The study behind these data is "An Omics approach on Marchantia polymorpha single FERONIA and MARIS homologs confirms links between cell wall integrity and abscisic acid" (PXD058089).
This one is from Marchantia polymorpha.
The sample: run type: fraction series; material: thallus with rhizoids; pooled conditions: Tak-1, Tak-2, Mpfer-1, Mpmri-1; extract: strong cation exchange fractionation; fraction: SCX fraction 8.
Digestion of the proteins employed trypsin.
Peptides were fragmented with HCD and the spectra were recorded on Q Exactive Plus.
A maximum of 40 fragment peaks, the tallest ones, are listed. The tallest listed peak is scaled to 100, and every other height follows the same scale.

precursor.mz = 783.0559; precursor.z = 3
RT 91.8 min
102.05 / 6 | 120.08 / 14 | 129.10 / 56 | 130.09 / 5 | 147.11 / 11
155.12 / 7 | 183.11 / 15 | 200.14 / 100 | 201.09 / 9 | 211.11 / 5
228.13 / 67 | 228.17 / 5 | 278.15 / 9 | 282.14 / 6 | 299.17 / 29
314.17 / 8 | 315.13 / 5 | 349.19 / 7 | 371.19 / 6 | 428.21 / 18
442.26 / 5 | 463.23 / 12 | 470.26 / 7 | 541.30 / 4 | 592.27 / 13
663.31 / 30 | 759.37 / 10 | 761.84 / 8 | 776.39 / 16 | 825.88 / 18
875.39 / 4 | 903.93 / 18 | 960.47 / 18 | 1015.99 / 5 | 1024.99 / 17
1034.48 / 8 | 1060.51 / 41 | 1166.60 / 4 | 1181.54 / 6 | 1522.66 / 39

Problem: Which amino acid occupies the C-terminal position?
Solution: K = lysine.

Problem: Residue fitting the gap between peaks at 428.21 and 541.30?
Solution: The match is leucine or isoleucine (L/I): gap 113.09, residue mass 113.08.

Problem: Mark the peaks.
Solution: 147.11 y1 +K; 278.15 y2 +M; 349.19 y3 +A; 463.23 y4 +N; 592.27 y5 +E; 663.31 y6 +A; 776.39 y7 +L; 1034.48 y9 +EE; 1181.54 y10 +F; 1522.66 y13 +PED; 761.84 y13++; 825.88 y14++ +K; 903.93 y16++ +GV; 960.47 y17++ +L; 1024.99 y18++ +E; 1060.51 y19++ +A; 228.13 b2 +NL; 299.17 b3 +A; 428.21 b4 +E; 541.30 b5 +L; 1166.60 b11; 129.10 y1-H2O; 130.09 y1-NH3; 759.37 y7-NH3; 1015.99 y18-H2O++; 211.11 b2-NH3; 282.14 b3-NH3; 200.14 a2; 201.09 internal AE; 314.17 internal LAE; 315.13 internal AEN; 371.19 internal AELG; 102.05 E immonium; 120.08 F immonium

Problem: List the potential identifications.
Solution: NLAELGVKPEDFEELAENAMK - 99%